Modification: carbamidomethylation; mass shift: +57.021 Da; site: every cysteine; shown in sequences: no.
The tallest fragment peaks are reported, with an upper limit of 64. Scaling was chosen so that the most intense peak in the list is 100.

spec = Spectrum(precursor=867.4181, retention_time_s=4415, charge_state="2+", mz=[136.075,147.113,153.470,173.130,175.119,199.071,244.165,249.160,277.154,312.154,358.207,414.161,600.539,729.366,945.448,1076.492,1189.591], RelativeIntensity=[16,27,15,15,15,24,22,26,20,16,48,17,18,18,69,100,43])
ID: LSESGAIMTDLEENPK - 90%
Mods: none
Mass error: +1.6 ppm
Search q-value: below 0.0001
Source protein: Phosducin-like protein 3 (PDCL3, Q9H2J4)
Position in protein: 198-213
Order taken from the database: L1-A6, T9-E13
Identified fragments: 147.113: y1; 244.165: y2; 358.207: y3; 945.448: y8; 1076.492: y9; 1189.591: y10; 312.154: b3-H2O; 173.130: a2

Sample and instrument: Sampled organism(s): Homo sapiens. Sample details: strain: U2OS; material: cells. Cleaved with trypsin. Note that the instrument was Q Exactive.